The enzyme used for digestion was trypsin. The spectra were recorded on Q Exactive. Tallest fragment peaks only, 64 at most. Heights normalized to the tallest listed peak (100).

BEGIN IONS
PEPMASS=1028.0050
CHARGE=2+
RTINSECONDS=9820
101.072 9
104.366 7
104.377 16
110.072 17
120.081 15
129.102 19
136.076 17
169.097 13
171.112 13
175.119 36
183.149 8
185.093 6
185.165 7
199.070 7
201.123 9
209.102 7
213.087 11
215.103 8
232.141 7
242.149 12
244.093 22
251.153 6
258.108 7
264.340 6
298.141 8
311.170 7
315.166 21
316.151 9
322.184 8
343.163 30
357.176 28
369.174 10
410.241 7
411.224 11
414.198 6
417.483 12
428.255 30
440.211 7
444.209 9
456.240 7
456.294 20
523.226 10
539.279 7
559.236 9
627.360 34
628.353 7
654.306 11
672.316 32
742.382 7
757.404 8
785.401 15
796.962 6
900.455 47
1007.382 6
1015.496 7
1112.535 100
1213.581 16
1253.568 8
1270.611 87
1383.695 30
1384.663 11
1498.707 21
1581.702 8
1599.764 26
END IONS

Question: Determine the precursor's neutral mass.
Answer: 2053.995 Da, where the mass equals 2 times (m/z − 1.00728).

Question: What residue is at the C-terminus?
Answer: Arginine, symbol R.

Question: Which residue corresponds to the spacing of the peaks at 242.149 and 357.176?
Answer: The spacing of 115.027 matches aspartate (D), whose residue mass is 115.027.

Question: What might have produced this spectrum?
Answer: IGADVTDIGTPDGTDGNPALR
Confidence in the match: 0.99
Runners-up: nothing close

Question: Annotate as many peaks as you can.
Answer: y(1)+ at 175.12 | y(4)+ at 456.29 | y(6)+ at 627.36 | y(7)+ at 742.38 | y(9)+ at 900.46 | y(10)+ at 1015.50 | y(11)+ at 1112.54 | y(12)+ at 1213.58 | y(13)+ at 1270.61 | y(14)+ at 1383.70 | y(15)+ at 1498.71 | y(16)+ at 1599.76 | b(2)+ at 171.11 | b(3)+ at 242.15 | b(4)+ at 357.18 | b(5)+ at 456.24 | b(7)+ at 672.32 | b(8)+ at 785.40 | y(13)-NH3+ at 1253.57 | b(6)-H2O+ at 539.28 | b(7)-H2O+ at 654.31 | b(17)-H2O+ at 1581.70 | a(8)+ at 757.40 | internal PA at 169.10 | internal PD-CO at 185.09 | internal VT at 201.12 | internal PD at 213.09 | internal DV at 215.10 | internal GAD at 244.09 | internal DVT-H2O at 298.14 | internal DVT at 316.15 | internal GADV at 343.16

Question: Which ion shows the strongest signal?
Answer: The annotation at m/z 1112.535 is y(11)+, which stands for the last 11 residues (PDGTDGNPALR), charge 1+.